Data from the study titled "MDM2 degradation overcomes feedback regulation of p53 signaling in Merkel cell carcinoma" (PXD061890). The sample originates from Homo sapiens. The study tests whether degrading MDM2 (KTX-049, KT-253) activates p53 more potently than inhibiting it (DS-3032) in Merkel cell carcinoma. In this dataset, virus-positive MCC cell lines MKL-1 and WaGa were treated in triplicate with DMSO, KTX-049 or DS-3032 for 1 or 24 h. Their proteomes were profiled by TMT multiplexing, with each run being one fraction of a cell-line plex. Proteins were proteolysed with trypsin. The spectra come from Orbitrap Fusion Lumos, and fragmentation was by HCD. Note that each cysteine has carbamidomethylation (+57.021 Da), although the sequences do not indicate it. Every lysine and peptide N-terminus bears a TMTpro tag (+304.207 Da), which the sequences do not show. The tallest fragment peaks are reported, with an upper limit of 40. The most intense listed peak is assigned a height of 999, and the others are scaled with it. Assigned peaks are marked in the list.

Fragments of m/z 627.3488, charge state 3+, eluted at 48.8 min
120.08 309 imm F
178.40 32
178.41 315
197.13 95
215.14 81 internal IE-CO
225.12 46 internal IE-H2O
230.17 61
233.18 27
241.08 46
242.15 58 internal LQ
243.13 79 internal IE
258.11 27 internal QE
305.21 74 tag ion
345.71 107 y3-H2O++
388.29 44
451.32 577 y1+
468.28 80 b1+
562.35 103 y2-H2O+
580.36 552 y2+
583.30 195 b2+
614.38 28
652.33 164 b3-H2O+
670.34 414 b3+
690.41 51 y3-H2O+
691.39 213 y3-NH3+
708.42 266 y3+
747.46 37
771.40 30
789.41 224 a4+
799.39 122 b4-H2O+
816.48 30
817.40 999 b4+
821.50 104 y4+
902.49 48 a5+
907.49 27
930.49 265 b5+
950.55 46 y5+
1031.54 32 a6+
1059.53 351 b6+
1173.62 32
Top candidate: YDSFIELQEK (confident, 99%)
Molecular formula: C74[13C]14H136N14[15N]4O26
Monoisotopic mass: 1879.0224 Da
Share of listed intensity explained: 87%
Bond coverage: 9 of 9
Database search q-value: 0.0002
Protein match: Phenylalanine--tRNA ligase beta subunit (FARSB, Q9NSD9)
Organism: Homo sapiens
Order not shown by the fragments: none